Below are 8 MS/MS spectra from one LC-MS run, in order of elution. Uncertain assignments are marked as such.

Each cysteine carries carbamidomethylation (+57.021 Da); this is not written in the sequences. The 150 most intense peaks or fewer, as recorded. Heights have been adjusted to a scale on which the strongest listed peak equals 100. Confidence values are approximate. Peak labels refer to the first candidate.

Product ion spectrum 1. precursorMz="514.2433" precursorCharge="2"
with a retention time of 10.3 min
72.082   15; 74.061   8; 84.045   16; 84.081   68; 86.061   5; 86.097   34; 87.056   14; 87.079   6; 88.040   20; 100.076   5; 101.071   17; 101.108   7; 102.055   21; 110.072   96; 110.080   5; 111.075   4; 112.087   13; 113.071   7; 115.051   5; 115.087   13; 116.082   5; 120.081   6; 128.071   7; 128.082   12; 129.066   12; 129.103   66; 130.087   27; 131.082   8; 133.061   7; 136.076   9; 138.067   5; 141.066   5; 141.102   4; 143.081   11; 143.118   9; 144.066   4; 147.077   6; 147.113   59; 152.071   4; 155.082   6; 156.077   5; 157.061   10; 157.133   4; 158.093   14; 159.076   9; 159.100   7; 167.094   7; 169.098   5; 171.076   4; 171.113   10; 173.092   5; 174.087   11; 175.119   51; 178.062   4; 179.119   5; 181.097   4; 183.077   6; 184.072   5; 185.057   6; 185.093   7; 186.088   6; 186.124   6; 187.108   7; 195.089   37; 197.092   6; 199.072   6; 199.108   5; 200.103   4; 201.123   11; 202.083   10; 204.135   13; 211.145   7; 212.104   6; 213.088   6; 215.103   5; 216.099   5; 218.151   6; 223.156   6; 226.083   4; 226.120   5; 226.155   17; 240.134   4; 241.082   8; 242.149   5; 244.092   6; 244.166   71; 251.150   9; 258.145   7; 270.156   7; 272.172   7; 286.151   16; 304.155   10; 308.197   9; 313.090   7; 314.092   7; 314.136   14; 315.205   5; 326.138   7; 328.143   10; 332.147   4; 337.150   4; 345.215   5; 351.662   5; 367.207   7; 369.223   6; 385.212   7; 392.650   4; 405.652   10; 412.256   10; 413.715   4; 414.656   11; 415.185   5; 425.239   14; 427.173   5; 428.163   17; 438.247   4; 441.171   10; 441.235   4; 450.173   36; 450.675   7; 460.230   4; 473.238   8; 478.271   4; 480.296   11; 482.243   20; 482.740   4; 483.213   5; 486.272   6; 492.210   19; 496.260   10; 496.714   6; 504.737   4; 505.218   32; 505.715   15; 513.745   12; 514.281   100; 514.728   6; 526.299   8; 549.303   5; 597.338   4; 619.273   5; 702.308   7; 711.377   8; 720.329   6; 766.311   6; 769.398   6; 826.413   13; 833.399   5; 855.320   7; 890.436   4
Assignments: 147.11 y1, 244.17 y2, 345.22 y3, 549.30 y5, 833.40 y7, 890.44 y8, 195.09 b2, 332.15 b3, 129.10 y1-18, 130.09 y1-17, 226.16 y2-18, 769.40 y7-64, 314.14 b3-18, 415.19 b4-64, 619.27 b6-64, 766.31 b7-18, 167.09 a2, 304.16 a3, 482.24 prec-64(2+), 74.06 Imm-T, 84.08 Imm-K-17, 101.11 Imm-K, 110.07 Imm-H, 120.08 Imm-F, 111.08 Imm-H 13C
Suggested sequence: HGHM[Oxidation]GFTPK
Confidence in the match: long shot

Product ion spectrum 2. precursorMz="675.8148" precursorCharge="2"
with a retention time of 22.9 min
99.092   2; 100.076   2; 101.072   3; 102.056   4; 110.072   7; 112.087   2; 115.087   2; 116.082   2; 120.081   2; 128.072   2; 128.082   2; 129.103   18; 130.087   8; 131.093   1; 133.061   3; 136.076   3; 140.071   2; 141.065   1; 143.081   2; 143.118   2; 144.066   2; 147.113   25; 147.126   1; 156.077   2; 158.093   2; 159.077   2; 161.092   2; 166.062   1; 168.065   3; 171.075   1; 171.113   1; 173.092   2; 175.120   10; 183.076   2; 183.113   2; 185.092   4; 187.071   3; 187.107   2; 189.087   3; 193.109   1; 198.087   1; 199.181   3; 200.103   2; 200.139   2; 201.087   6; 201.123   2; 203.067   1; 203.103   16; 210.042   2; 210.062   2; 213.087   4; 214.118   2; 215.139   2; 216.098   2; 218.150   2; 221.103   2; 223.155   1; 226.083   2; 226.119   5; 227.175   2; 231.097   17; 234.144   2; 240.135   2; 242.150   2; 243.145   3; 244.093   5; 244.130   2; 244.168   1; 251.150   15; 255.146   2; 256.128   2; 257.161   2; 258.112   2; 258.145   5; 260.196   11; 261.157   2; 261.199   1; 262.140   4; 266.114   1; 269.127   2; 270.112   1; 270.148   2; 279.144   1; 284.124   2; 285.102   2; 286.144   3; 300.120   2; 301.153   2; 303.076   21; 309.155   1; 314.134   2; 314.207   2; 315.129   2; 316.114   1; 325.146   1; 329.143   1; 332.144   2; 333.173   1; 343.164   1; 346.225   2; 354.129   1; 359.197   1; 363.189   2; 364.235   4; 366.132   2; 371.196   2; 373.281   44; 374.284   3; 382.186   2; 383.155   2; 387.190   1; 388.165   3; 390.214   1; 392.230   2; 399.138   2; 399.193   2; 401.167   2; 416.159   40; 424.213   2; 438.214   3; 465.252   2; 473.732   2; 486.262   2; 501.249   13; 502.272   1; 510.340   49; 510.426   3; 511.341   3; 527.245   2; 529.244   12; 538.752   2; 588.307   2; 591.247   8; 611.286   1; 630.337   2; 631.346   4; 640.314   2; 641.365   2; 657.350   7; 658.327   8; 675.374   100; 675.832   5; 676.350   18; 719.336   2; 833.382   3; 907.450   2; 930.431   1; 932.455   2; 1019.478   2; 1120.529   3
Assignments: 366.13 y3, 591.25 y5, 719.34 y6, 833.38 y7, 932.46 y8, 1019.48 y9, 1120.53 y10, 231.10 b2, 332.14 b3, 201.09 y2-18, 527.25 y5-64, 213.09 b2-18, 314.13 b3-18, 401.17 b4-18, 203.10 a2, 101.07 Imm-Q, 102.06 Imm-E
Suggested sequence: TETSVNKPQM[Oxidation]EA
Confidence in the match: likely
Lower-ranked matches: TETSVNKP[Oxidation]QMEA, long shot

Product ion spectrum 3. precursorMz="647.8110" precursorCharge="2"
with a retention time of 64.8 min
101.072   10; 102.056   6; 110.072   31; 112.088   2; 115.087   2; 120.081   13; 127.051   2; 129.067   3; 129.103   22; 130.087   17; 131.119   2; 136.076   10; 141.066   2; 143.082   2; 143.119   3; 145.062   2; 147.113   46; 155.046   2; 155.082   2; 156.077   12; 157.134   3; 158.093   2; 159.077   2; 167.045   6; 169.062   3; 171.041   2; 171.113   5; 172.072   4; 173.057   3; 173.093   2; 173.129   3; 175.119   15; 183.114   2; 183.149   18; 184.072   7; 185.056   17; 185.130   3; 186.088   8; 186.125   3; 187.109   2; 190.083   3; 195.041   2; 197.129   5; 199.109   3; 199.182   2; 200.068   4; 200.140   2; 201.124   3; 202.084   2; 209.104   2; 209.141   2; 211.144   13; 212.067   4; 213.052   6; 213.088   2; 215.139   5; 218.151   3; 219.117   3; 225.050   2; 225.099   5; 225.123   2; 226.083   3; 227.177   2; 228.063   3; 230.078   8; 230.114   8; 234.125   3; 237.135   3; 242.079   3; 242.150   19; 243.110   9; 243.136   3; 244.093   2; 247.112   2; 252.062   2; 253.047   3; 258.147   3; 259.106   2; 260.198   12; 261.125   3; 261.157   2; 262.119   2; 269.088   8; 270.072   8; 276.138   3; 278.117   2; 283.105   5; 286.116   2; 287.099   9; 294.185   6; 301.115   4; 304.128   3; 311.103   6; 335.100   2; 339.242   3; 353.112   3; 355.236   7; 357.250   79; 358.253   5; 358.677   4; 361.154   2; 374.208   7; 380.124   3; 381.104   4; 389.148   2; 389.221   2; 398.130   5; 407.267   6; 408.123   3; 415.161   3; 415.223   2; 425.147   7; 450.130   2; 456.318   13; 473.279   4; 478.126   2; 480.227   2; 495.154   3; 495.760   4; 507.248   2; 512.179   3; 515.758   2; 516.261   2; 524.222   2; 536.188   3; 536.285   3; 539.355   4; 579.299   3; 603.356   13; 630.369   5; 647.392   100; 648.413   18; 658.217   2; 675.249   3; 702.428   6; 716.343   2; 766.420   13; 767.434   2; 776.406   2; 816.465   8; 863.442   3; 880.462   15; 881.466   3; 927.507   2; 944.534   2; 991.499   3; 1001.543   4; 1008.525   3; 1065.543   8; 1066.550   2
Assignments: 147.11 y1, 260.20 y2, 357.25 y3, 456.32 y4, 603.36 y5, 766.42 y6, 880.46 y7, 1008.53 y8, 1065.54 y9, 230.08 b2, 287.10 b3, 415.16 b4, 129.10 y1-18, 130.09 y1-17, 339.24 y3-18, 539.36 y5-64, 816.47 y7-64, 863.44 y7-17, 991.50 y8-17, 1001.54 y9-64, 212.07 b2-18, 213.05 b2-17, 269.09 b3-18, 270.07 b3-17, 398.13 b4-17, 512.18 b5-17, 202.08 a2, 259.11 a3, 301.12 int N[Deamidated]GQ, 425.15 int NYM[Oxidation], 524.22 int NYM[Oxidation]V, 101.07 Imm-Q, 136.08 Imm-Y, 358.25 y3 13C, 881.47 y7 13C, 1066.55 y9 13C
Suggested sequence: NN[Deamidated]GQNYM[Oxidation]VPIK
Confidence in the match: very likely
Lower-ranked matches: N[Deamidated]NGQNYM[Oxidation]VPIK, long shot

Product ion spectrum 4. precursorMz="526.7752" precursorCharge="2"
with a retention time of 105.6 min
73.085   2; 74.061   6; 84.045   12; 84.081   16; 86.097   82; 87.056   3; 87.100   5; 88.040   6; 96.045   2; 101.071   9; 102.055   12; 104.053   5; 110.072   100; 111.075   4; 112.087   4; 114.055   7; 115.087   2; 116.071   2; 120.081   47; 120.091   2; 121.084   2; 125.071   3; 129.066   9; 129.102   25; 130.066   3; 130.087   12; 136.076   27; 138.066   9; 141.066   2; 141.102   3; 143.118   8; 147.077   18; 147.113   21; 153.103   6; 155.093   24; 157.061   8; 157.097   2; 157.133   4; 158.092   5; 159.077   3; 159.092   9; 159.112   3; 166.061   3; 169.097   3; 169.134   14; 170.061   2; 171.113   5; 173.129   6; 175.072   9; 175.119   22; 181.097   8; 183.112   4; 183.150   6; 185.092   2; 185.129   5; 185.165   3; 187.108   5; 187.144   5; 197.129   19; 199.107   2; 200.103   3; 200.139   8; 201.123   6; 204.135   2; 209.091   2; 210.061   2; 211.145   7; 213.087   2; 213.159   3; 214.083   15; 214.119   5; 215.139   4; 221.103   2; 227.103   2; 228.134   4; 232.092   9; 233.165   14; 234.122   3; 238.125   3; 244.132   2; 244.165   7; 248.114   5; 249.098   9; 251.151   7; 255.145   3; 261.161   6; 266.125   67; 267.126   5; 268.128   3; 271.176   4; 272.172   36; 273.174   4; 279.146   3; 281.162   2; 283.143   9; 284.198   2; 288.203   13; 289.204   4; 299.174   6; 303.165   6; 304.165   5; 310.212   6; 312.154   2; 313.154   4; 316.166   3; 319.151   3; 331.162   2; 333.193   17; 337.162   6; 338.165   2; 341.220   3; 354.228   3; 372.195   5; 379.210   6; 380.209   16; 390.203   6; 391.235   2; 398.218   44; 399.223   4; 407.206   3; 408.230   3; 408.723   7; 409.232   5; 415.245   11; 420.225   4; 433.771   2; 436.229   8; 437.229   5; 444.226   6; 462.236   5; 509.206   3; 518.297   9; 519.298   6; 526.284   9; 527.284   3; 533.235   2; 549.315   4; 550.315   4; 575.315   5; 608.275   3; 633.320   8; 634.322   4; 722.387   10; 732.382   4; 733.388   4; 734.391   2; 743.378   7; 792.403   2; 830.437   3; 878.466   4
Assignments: 147.11 y1, 333.19 y2, 462.24 y3, 575.32 y4, 722.39 y5, 878.47 y7, 175.07 b2, 232.09 b3, 331.16 b4, 129.10 y1-18, 130.09 y1-17, 316.17 y2-17, 444.23 y3-18, 157.06 b2-18, 214.08 b3-18, 313.15 b4-18, 147.08 a2, 303.17 a4, 244.13 int SGV, 304.17 int GVF, 372.20 int FIE-18, 390.20 int FIE, 84.05 Imm-E-18, 84.08 Imm-K-17, 86.10 Imm-L/I, 102.06 Imm-E, 120.08 Imm-F, 159.09 Imm-W, 87.10 Imm-L/I 13C, 121.08 Imm-F 13C
Suggested sequence: SSGVFIEWK
Confidence in the match: very likely

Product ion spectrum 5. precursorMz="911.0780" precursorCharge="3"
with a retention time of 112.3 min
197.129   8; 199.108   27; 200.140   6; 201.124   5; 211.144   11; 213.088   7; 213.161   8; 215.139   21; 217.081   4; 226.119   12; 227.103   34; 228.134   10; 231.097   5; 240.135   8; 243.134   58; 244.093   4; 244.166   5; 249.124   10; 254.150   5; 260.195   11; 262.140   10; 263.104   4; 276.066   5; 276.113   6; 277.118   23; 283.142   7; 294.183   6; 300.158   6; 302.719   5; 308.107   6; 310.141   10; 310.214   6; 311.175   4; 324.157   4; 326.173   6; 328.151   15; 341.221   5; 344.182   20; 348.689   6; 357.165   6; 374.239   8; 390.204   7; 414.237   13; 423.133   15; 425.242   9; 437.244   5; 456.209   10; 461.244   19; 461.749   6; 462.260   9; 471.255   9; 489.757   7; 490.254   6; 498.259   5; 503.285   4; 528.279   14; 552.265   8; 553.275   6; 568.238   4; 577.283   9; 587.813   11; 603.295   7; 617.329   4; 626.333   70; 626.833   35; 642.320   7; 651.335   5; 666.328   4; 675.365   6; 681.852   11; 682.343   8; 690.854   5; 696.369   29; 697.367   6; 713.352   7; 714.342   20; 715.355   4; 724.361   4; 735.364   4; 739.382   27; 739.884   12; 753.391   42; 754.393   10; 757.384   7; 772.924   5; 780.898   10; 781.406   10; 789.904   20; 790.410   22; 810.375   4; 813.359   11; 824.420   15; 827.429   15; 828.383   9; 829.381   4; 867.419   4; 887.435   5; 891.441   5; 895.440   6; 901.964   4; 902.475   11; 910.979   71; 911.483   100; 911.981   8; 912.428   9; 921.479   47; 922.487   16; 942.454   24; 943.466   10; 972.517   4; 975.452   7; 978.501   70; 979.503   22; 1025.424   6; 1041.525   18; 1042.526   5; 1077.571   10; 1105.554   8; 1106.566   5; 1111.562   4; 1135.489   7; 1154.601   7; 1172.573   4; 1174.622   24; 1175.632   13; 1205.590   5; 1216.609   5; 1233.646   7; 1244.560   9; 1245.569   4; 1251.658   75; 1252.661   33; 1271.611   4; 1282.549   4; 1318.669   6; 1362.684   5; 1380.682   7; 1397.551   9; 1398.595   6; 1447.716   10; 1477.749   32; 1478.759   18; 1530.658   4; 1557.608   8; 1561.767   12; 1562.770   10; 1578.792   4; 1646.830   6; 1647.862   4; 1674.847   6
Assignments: 244.17 y2, 414.24 y4, 471.26 y5, 528.28 y6, 300.16 y7(2+), 696.37 y8, 348.69 y8(2+), 753.39 y9, 824.42 y10, 921.48 y11, 461.24 y11(2+), 978.50 y12, 489.76 y12(2+), 1077.57 y13, 1174.62 y14, 587.81 y14(2+), 642.32 b6, 713.35 b7, 828.38 b8, 975.45 b9, 1135.49 b10, 568.24 b10(2+), 1282.55 b11, 1397.55 b12, 1557.61 b13, 199.11 y4-17(2+), 227.10 b4-17(2+), 810.38 b8-18, 217.08 a2, 226.12 int GPA, 254.15 int PVG, 283.14 int GPAG, 423.13 int DFC, 456.21 int PTAAD, 461.75 y11(2+) 13C, 490.25 y12(2+) 13C, 697.37 y8 13C, 754.39 y9 13C, 829.38 b8 13C, 922.49 y11 13C, 979.50 y12 13C, 1175.63 y14 13C
Suggested sequence: DEKPTAADFCFDCPVGPAGPAGGP[Oxidation]GPK
Confidence in the match: likely

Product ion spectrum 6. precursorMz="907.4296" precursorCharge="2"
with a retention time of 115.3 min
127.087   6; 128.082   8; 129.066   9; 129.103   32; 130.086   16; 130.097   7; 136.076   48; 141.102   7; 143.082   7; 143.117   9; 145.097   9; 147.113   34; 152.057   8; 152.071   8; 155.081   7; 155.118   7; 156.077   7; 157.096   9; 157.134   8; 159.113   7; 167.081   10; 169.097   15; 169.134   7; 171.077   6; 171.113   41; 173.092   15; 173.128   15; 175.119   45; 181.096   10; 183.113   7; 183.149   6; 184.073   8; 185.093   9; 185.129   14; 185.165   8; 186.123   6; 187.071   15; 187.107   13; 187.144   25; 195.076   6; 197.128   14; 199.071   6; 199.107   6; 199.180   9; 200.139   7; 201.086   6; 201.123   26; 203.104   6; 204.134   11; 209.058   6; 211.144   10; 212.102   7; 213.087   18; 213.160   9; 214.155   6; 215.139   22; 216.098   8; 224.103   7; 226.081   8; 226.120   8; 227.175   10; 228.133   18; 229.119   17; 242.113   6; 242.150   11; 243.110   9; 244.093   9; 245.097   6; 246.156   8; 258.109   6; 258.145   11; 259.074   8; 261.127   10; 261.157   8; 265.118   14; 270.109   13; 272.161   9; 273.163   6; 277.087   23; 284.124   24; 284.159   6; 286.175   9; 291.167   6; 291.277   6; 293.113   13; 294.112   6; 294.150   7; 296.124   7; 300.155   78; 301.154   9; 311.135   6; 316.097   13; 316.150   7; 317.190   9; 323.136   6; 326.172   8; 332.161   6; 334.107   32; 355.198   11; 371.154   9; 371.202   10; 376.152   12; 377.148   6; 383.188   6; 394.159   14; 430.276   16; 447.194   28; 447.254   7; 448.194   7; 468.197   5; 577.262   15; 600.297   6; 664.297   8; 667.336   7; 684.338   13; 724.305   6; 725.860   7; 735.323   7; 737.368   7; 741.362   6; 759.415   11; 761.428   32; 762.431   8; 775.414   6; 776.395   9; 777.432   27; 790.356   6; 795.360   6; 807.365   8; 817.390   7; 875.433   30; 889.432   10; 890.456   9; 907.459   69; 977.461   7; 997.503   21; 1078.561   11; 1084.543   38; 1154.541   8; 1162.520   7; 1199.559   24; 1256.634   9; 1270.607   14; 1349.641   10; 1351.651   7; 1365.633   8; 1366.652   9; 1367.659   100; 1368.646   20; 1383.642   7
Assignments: 175.12 y1, 246.16 y2, 317.19 y3, 430.28 y4, 777.43 y7, 997.50 y9, 1084.54 y10, 1199.56 y11, 600.30 y11(2+), 1270.61 y12, 1367.66 y13, 684.34 y13(2+), 171.11 b2, 300.16 b3, 447.19 b4, 1349.64 y13-18, 143.12 a2, 272.16 a3, 284.12 int PAD, 316.10 int GEM[Oxidation]-18, 334.11 int GEM[Oxidation], 371.15 int PADS, 136.08 Imm-Y, 448.19 b4 13C
Suggested sequence: LGEM[Oxidation]PADSGYP[Oxidation]AYLAAR
Confidence in the match: likely

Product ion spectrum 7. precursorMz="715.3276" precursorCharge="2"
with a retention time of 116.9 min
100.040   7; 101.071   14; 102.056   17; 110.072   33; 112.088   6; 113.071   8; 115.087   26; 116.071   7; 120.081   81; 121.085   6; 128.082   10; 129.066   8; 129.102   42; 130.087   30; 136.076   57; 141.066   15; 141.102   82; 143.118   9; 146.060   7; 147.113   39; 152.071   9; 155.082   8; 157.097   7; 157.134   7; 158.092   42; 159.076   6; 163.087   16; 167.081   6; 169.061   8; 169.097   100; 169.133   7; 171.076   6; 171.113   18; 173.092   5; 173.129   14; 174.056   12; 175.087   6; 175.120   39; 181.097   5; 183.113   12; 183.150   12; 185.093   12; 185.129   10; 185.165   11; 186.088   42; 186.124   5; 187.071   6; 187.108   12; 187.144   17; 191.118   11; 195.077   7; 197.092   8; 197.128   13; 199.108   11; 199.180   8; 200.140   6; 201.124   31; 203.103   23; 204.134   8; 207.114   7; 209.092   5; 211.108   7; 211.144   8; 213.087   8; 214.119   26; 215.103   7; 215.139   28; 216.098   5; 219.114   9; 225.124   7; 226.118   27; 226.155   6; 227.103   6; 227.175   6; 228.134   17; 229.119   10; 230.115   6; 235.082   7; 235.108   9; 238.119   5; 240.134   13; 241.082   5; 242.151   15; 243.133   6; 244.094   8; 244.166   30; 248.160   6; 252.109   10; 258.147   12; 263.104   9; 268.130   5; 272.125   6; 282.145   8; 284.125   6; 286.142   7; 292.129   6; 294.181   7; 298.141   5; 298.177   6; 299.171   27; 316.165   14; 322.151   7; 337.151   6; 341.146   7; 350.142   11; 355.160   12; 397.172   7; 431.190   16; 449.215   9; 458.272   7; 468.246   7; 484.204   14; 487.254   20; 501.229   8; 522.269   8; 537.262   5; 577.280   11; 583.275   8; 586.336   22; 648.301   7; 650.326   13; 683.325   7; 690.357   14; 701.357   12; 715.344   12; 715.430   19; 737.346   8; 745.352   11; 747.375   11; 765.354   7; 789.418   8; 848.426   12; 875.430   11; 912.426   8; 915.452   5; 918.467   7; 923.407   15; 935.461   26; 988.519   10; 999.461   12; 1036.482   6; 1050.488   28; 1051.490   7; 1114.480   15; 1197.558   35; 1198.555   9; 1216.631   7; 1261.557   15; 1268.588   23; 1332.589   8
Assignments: 175.12 y1, 322.15 y2, 522.27 y4, 650.33 y5, 765.35 y6, 912.43 y7, 999.46 y8, 1114.48 y9, 1261.56 y10, 1332.59 y11, 169.10 b2, 316.17 b3, 431.19 b4, 158.09 y1-17, 458.27 y4-64, 701.36 y6-64, 848.43 y7-64, 935.46 y8-64, 1050.49 y9-64, 1197.56 y10-64, 1268.59 y11-64, 141.10 a2, 683.33 prec-64(2+), 101.07 Imm-Q, 112.09 Imm-R-17, 120.08 Imm-F, 121.09 Imm-F 13C, 1051.49 y9-64 13C, 1198.56 y10-64 13C
Suggested sequence: PAFDSFDQSIM[Oxidation]R
Confidence in the match: near certain

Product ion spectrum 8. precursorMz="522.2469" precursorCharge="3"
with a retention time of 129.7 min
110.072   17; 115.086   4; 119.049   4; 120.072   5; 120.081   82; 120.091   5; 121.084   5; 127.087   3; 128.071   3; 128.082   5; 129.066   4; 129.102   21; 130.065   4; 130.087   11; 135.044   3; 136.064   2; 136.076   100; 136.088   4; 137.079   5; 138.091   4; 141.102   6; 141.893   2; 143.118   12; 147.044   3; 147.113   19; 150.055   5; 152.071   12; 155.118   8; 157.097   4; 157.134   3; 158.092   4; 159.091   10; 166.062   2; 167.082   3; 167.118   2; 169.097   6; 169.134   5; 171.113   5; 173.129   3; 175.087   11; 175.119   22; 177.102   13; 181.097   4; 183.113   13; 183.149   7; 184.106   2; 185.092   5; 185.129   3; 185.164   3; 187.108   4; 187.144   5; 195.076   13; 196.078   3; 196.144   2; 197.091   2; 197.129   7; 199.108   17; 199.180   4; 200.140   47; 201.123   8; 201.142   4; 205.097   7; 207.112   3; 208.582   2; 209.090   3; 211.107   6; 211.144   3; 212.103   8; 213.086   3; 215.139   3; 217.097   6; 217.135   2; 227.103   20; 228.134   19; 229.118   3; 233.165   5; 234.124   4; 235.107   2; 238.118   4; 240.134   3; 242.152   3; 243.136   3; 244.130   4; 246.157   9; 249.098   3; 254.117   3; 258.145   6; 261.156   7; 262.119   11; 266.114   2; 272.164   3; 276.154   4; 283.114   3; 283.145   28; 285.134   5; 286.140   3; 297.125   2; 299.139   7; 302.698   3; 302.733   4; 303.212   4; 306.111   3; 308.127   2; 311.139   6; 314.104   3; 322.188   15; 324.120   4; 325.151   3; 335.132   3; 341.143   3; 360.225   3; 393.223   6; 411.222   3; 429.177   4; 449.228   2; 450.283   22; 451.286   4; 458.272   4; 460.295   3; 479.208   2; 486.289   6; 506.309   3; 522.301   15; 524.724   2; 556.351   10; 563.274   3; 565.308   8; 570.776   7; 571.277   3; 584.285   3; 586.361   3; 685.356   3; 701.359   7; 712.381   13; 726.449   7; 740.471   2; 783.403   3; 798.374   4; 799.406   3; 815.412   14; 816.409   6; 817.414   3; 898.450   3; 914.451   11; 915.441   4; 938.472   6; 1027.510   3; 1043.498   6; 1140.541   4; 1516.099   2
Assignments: 147.11 y1, 303.21 y2, 450.28 y3, 565.31 y4, 712.38 y5, 914.45 y6, 1043.50 y7, 1140.54 y8, 570.78 y8(2+), 311.14 b2, 129.10 y1-18, 130.09 y1-17, 217.14 y3-17(2+), 283.15 a2, 341.14 int NPE, 429.18 int PEW[Oxidation], 120.08 Imm-F, 136.08 Imm-Y, 159.09 Imm-W, 121.08 Imm-F 13C, 137.08 Imm-Y 13C, 451.29 y3 13C, 571.28 y8(2+) 13C
Suggested sequence: YFNPEW[Oxidation]FDFRK
Confidence in the match: likely

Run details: Species in the dataset: Caenorhabditis elegans and Homo sapiens. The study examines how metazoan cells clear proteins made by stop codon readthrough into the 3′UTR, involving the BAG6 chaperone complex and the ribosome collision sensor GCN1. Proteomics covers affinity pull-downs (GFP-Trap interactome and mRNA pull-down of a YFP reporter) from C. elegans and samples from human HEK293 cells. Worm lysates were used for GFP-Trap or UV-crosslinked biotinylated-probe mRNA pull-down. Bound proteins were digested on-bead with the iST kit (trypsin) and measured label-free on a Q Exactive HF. Digestion of the proteins employed trypsin. The measurements used Q Exactive HF as the mass spectrometer and HCD for fragmentation.